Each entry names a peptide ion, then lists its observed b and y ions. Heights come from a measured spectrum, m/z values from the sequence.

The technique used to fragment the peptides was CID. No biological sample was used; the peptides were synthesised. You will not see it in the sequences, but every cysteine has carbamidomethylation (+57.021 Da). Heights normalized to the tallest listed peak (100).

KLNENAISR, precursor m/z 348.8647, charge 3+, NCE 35
    ion at 131.579, 1 = y2²⁺
    ion at 175.119, 13 = y1
    ion at 188.121, 18 = y3²⁺
    ion at 223.640, 5 = y4²⁺
    ion at 242.186, 2 = b2
    ion at 243.140, 5 = b4²⁺
    ion at 262.151, 100 = y2
    ion at 280.661, 8 = y5²⁺
    ion at 300.161, 19 = b5²⁺
    ion at 335.680, 68 = b6²⁺
    ion at 345.182, 1 = y6²⁺
    ion at 356.229, 3 = b3
    ion at 375.235, 94 = y3
    ion at 392.222, 53 = b7²⁺
    ion at 402.204, 7 = y7²⁺
    ion at 435.738, 9 = b8²⁺
    ion at 446.272, 16 = y4
    ion at 458.746, 3 = y8²⁺
    ion at 485.272, 6 = b4
    ion at 560.315, 1 = y5
    ion at 599.315, 20 = b5
    ion at 670.352, 31 = b6
    ion at 783.436, 1 = b7
    ion at 803.401, 1 = y7

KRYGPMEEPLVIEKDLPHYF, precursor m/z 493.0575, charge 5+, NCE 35
    ion at 143.105, 1 = b2²⁺
    ion at 150.094, 1 = b3³⁺
    ion at 166.086, 1 = y1
    ion at 169.101, 1 = b4³⁺
    ion at 201.452, 1 = b5³⁺
    ion at 233.608, 1 = y3²⁺
    ion at 245.132, 1 = b6³⁺
    ion at 253.148, 1 = b4²⁺
    ion at 282.134, 1 = y4²⁺
    ion at 285.203, 1 = b2
    ion at 288.146, 1 = b7³⁺
    ion at 307.161, 1 = y7³⁺
    ion at 329.150, 1 = y2
    ion at 331.160, 1 = b8³⁺
    ion at 338.676, 1 = y5²⁺
    ion at 350.175, 1 = y8³⁺
    ion at 367.194, 2 = b6²⁺
    ion at 387.869, 9 = y9³⁺
    ion at 396.190, 1 = y6²⁺
    ion at 431.716, 3 = b7²⁺
    ion at 448.267, 1 = b3
    ion at 458.587, 1 = y11³⁺
    ion at 460.237, 1 = y7²⁺
    ion at 466.208, 1 = y3
    ion at 471.923, 1 = b12³⁺
    ion at 496.237, 7 = b8²⁺
    ion at 505.288, 1 = b4
    ion at 524.759, 4 = y8²⁺
    ion at 544.763, 45 = b9²⁺
    ion at 557.636, 1 = b14³⁺
    ion at 563.261, 4 = y4
    ion at 581.301, 40 = y9²⁺
    ion at 601.305, 40 = b10²⁺
    ion at 602.341, 55 = b5
    ion at 630.835, 100 = y10²⁺
    ion at 633.673, 2 = b16³⁺
    ion at 650.840, 9 = b11²⁺
    ion at 652.997, 1 = y16³⁺
    ion at 666.024, 1 = b17³⁺
    ion at 672.005, 1 = y17³⁺
    ion at 676.345, 1 = y5
    ion at 687.377, 4 = y11²⁺
    ion at 707.382, 1 = b12²⁺
    ion at 726.359, 1 = y18³⁺
    ion at 733.381, 1 = b6
    ion at 735.903, 2 = y12²⁺
    ion at 766.065, 1 = b19³⁺
    ion at 771.903, 1 = b13²⁺
    ion at 778.393, 1 = y19³⁺
    ion at 791.372, 1 = y6
    ion at 800.424, 1 = y13²⁺
    ion at 862.424, 1 = b7
    ion at 864.946, 1 = y14²⁺
    ion at 893.464, 1 = b15²⁺
    ion at 919.467, 1 = y7
    ion at 991.467, 1 = b8
    ion at 998.532, 1 = b17²⁺
    ion at 1007.503, 1 = y17²⁺
    ion at 1048.510, 1 = y8
    ion at 1148.593, 1 = b19²⁺
    ion at 1161.594, 1 = y9

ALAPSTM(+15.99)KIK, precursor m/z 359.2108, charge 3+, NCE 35
    ion at 147.113, 3 = y1
    ion at 185.128, 17 = b2
    ion at 194.650, 1 = y3²⁺
    ion at 256.166, 6 = b3
    ion at 260.197, 1 = y2
    ion at 268.167, 1 = y4²⁺
    ion at 362.207, 1 = y6²⁺
    ion at 388.292, 1 = y3
    ion at 410.733, 18 = y7²⁺
    ion at 440.250, 1 = b5
    ion at 446.252, 100 = y8²⁺
    ion at 465.260, 3 = b9²⁺
    ion at 502.794, 7 = y9²⁺
    ion at 535.327, 1 = y4
    ion at 541.298, 1 = b6
    ion at 636.375, 1 = y5
    ion at 688.333, 1 = b7
    ion at 723.407, 1 = y6
    ion at 820.460, 1 = y7

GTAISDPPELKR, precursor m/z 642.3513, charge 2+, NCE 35
    ion at 230.114, 2 = b3
    ion at 303.214, 1 = y2
    ion at 343.198, 6 = b4
    ion at 370.227, 7 = y6²⁺
    ion at 416.298, 4 = y3
    ion at 427.740, 1 = y7²⁺
    ion at 430.230, 1 = b5
    ion at 471.256, 1 = y8²⁺
    ion at 545.257, 23 = b6
    ion at 545.341, 23 = y4
    ion at 563.317, 3 = y10²⁺
    ion at 613.841, 1 = y11²⁺
    ion at 642.309, 1 = b7
    ion at 642.393, 1 = y5
    ion at 739.362, 100 = b8
    ion at 739.446, 100 = y6
    ion at 854.473, 5 = y7
    ion at 868.405, 1 = b9
    ion at 941.505, 11 = y8
    ion at 981.489, 1 = b10
    ion at 1054.589, 1 = y9
    ion at 1109.584, 1 = b11
    ion at 1125.626, 1 = y10

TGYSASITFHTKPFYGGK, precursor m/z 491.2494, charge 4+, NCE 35
    ion at 147.113, 1 = y1
    ion at 159.076, 18 = b2
    ion at 204.134, 1 = y2
    ion at 261.156, 1 = y3
    ion at 266.150, 1 = y7³⁺
    ion at 286.147, 1 = y5²⁺
    ion at 322.140, 19 = b3
    ion at 334.674, 8 = y6²⁺
    ion at 345.519, 5 = y9³⁺
    ion at 394.542, 4 = y10³⁺
    ion at 398.721, 1 = y7²⁺
    ion at 409.172, 8 = b4
    ion at 424.219, 3 = y4
    ion at 428.224, 12 = y11³⁺
    ion at 432.219, 1 = b12³⁺
    ion at 449.245, 4 = y8²⁺
    ion at 464.570, 2 = b13³⁺
    ion at 465.919, 10 = y12³⁺
    ion at 480.209, 6 = b5
    ion at 513.593, 2 = b14³⁺
    ion at 517.775, 10 = y9²⁺
    ion at 518.609, 65 = y14³⁺
    ion at 533.254, 1 = b10²⁺
    ion at 567.241, 2 = b6
    ion at 571.287, 2 = y5
    ion at 583.777, 1 = b11²⁺
    ion at 591.309, 23 = y10²⁺
    ion at 605.962, 6 = b17³⁺
    ion at 620.981, 58 = y17³⁺
    ion at 641.833, 65 = y11²⁺
    ion at 668.340, 11 = y6
    ion at 680.325, 1 = b7
    ion at 696.351, 1 = b13²⁺
    ion at 698.375, 31 = y12²⁺
    ion at 741.891, 100 = y13²⁺
    ion at 777.409, 64 = y14²⁺
    ion at 781.373, 1 = b8
    ion at 796.435, 1 = y7
    ion at 820.925, 43 = y15²⁺
    ion at 851.417, 1 = b15²⁺
    ion at 879.928, 1 = b16²⁺
    ion at 897.483, 1 = y8
    ion at 902.457, 1 = y16²⁺
    ion at 908.439, 1 = b17²⁺
    ion at 1034.542, 1 = y9
    ion at 1065.500, 1 = b10
    ion at 1166.548, 1 = b11
    ion at 1181.610, 1 = y10
    ion at 1282.658, 1 = y11
    ion at 1294.643, 1 = b12

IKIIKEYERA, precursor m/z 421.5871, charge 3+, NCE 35
    ion at 188.103, 1 = y3²⁺
    ion at 242.186, 29 = b2
    ion at 246.156, 11 = y2
    ion at 298.728, 5 = b5²⁺
    ion at 334.156, 2 = y5²⁺
    ion at 355.270, 14 = b3
    ion at 363.250, 12 = b6²⁺
    ion at 375.199, 10 = y3
    ion at 398.203, 76 = y6²⁺
    ion at 444.781, 2 = b7²⁺
    ion at 454.745, 56 = y7²⁺
    ion at 468.354, 5 = b4
    ion at 509.303, 2 = b8²⁺
    ion at 538.262, 26 = y4
    ion at 575.335, 100 = y9²⁺
    ion at 587.353, 2 = b9²⁺
    ion at 596.449, 11 = b5
    ion at 667.305, 29 = y5
    ion at 725.492, 1 = b6
    ion at 795.400, 17 = y6
    ion at 888.555, 1 = b7
    ion at 908.484, 3 = y7
    ion at 1021.568, 1 = y8

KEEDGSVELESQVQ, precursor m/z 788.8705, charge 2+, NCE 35
    ion at 246.145, 17 = y2
    ion at 258.145, 1 = b2
    ion at 373.172, 1 = b7²⁺
    ion at 374.203, 5 = y3
    ion at 387.187, 5 = b3
    ion at 461.235, 30 = y4
    ion at 494.235, 1 = b9²⁺
    ion at 502.214, 13 = b4
    ion at 558.756, 6 = b10²⁺
    ion at 559.236, 6 = b5
    ion at 590.278, 23 = y5
    ion at 602.272, 6 = b11²⁺
    ion at 646.268, 15 = b6
    ion at 666.302, 28 = b12²⁺
    ion at 703.362, 50 = y6
    ion at 715.836, 95 = b13²⁺
    ion at 745.336, 71 = b7
    ion at 832.405, 39 = y7
    ion at 874.379, 72 = b8
    ion at 931.473, 11 = y8
    ion at 987.463, 72 = b9
    ion at 1018.505, 3 = y9
    ion at 1075.527, 8 = y10
    ion at 1116.505, 100 = b10
    ion at 1190.554, 6 = y11
    ion at 1203.538, 17 = b11
    ion at 1319.596, 3 = y12
    ion at 1331.596, 54 = b12
    ion at 1430.665, 79 = b13
    ion at 1448.639, 1 = y13

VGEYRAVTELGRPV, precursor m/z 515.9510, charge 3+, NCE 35
    ion at 157.097, 3 = b2
    ion at 186.124, 1 = y3²⁺
    ion at 215.139, 8 = y2
    ion at 271.176, 7 = y5²⁺
    ion at 286.140, 5 = b3
    ion at 303.156, 1 = b5²⁺
    ion at 335.698, 1 = y6²⁺
    ion at 338.674, 2 = b6²⁺
    ion at 371.240, 5 = y3
    ion at 386.222, 18 = y7²⁺
    ion at 388.208, 17 = b7²⁺
    ion at 428.262, 100 = y4
    ion at 435.756, 1 = y8²⁺
    ion at 438.732, 14 = b8²⁺
    ion at 449.203, 2 = b4
    ion at 471.274, 79 = y9²⁺
    ion at 503.254, 33 = b9²⁺
    ion at 541.346, 38 = y5
    ion at 549.325, 5 = y10²⁺
    ion at 559.796, 37 = b10²⁺
    ion at 588.306, 2 = b11²⁺
    ion at 605.304, 2 = b5
    ion at 630.857, 21 = y11²⁺
    ion at 666.357, 14 = b12²⁺
    ion at 670.388, 17 = y6
    ion at 676.341, 6 = b6
    ion at 695.378, 31 = y12²⁺
    ion at 714.883, 7 = b13²⁺
    ion at 723.889, 53 = y13²⁺
    ion at 771.436, 24 = y7
    ion at 775.410, 22 = b7
    ion at 870.504, 1 = y8
    ion at 876.457, 6 = b8
    ion at 941.541, 1 = y9
    ion at 1005.500, 11 = b9

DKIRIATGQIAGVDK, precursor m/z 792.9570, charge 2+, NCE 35
    ion at 244.129, 1 = b2
    ion at 262.140, 6 = y2
    ion at 357.213, 1 = b3
    ion at 361.208, 2 = y3
    ion at 394.219, 1 = y8²⁺
    ion at 418.230, 13 = y4
    ion at 428.256, 1 = b8²⁺
    ion at 480.261, 1 = y10²⁺
    ion at 489.267, 15 = y5
    ion at 492.285, 2 = b9²⁺
    ion at 513.314, 6 = b4
    ion at 548.827, 4 = b10²⁺
    ion at 584.346, 5 = b11²⁺
    ion at 602.351, 6 = y6
    ion at 612.857, 6 = b12²⁺
    ion at 614.854, 4 = y12²⁺
    ion at 626.398, 7 = b5
    ion at 662.391, 12 = b13²⁺
    ion at 671.396, 9 = y13²⁺
    ion at 697.436, 11 = b6
    ion at 719.904, 45 = b14²⁺
    ion at 730.409, 3 = y7
    ion at 735.444, 100 = y14²⁺
    ion at 787.431, 1 = y8
    ion at 798.483, 1 = b7
    ion at 855.505, 4 = b8
    ion at 888.479, 8 = y9
    ion at 959.516, 5 = y10
    ion at 983.563, 14 = b9
    ion at 1072.600, 6 = y11
    ion at 1096.647, 21 = b10
    ion at 1167.684, 23 = b11
    ion at 1224.706, 7 = b12
    ion at 1228.701, 1 = y12
    ion at 1323.774, 18 = b13
    ion at 1341.785, 2 = y13
    ion at 1438.801, 11 = b14

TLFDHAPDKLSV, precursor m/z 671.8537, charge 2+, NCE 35
    ion at 205.118, 4 = y2
    ion at 215.139, 8 = b2
    ion at 318.202, 4 = y3
    ion at 343.169, 1 = b6²⁺
    ion at 362.207, 2 = b3
    ion at 365.211, 1 = y7²⁺
    ion at 433.740, 8 = y8²⁺
    ion at 446.297, 7 = y4
    ion at 449.209, 2 = b8²⁺
    ion at 477.234, 6 = b4
    ion at 491.254, 5 = y9²⁺
    ion at 513.256, 16 = b9²⁺
    ion at 561.324, 69 = y5
    ion at 564.788, 35 = y10²⁺
    ion at 569.798, 100 = b10²⁺
    ion at 613.314, 91 = b11²⁺
    ion at 614.293, 17 = b5
    ion at 621.330, 4 = y11²⁺
    ion at 658.377, 47 = y6
    ion at 685.330, 43 = b6
    ion at 729.414, 23 = y7
    ion at 782.383, 2 = b7
    ion at 866.473, 19 = y8
    ion at 897.410, 16 = b8
    ion at 981.500, 7 = y9
    ion at 1025.505, 21 = b9
    ion at 1128.568, 9 = y10
    ion at 1138.589, 5 = b10
    ion at 1225.621, 1 = b11